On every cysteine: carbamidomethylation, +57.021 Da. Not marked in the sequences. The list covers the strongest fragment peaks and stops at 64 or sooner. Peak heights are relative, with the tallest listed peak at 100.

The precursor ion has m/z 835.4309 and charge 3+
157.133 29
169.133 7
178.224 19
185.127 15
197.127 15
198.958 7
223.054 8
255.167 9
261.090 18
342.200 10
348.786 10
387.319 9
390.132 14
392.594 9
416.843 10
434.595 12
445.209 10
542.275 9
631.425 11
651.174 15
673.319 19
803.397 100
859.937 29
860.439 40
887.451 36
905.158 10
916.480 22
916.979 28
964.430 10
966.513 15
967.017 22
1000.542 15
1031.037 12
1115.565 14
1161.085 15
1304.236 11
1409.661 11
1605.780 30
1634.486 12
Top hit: AIMEEVLLPVMYDIPSRDDVAK (0.90)
Mods: none | Precursor mass error: +0.3 ppm | Matched intensity: 66% | From protein: ATP-dependent Clp protease ATP-binding subunit ClpX (clpX, A0R196) | Precursor neutral mass: 2503.271 Da
Matched peaks:
  157.133 a2
  169.133 internal PV-28
  185.127 b2
  197.127 internal PV
  261.090 internal ME
  342.200 internal EVL
  390.132 internal MEE
  445.209 b4
  673.319 b6
  803.397 y14^2+
  859.937 y15^2+
  860.439 y15^2+ M+1
  887.451 y8
  916.480 y16^2+
  916.979 y16^2+ M+1
  1000.542 y9
  1115.565 y10
  1409.661 y12
  1605.780 y14

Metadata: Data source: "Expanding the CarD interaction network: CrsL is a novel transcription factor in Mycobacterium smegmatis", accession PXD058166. Sample organism: Mycolicibacterium smegmatis. The sample: material: cells; genotype: CarD-FLAG; treatment: anhydrotetracycline induction; dose: 1 ng/mL anhydrotetracycline; time: stationary phase (24 h); medium: Middlebrook 7H9 with 0.2% glycerol and 0.05% Tween 80; extract: anti-FLAG immunoprecipitation eluate. Enzyme: trypsin. Note that the data were acquired on Orbitrap Fusion Lumos with HCD fragmentation.